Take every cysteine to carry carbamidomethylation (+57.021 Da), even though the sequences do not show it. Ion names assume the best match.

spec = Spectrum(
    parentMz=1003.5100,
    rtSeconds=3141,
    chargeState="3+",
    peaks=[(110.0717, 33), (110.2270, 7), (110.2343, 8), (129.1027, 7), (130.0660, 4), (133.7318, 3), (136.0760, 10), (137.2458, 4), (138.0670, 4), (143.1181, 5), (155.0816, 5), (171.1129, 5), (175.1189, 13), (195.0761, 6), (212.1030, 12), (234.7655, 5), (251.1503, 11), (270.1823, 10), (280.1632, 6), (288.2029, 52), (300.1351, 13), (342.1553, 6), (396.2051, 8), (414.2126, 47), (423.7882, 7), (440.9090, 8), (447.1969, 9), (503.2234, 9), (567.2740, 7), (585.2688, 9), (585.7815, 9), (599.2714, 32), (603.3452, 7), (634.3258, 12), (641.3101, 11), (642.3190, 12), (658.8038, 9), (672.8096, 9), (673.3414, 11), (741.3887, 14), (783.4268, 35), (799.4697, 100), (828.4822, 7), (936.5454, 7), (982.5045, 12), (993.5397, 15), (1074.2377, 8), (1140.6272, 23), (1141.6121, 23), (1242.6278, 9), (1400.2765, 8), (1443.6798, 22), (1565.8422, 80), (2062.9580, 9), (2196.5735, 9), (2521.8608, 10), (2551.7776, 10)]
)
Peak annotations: 175.12 is y1 +R; 288.20 is y2 +L; 603.35 is y5 +VES; 799.47 is y7 +PV; 993.54 is y9 +GH; 1140.63 is y10 +F; 1565.84 is y14; 783.43 is y14^2+; 414.21 is b3 +YLH; 642.32 is b5 +LD; 741.39 is b6 +V; 599.27 is b10^2+; 672.81 is b11^2+ +F; 1443.68 is b12 +V; 396.21 is b3-H2O; 212.10 is internal PN; 251.15 is internal LH; 342.16 is internal GHF; 110.07 is imm H; 136.08 is imm Y
Proposed sequence: YLHLDVM(ox)DGHFVPNITFGHPVVESLR - 90%
Modifications: oxidation on M7
Matched intensity: 64%
Cleavages seen: 12 of 25
Stretches of unproven order: Y1-H3, L4-D5, M7-H10, P13-T16, G18-H19, P20-V21, V22-S24

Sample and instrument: Source species: Homo sapiens. Method used for fragmentation: HCD.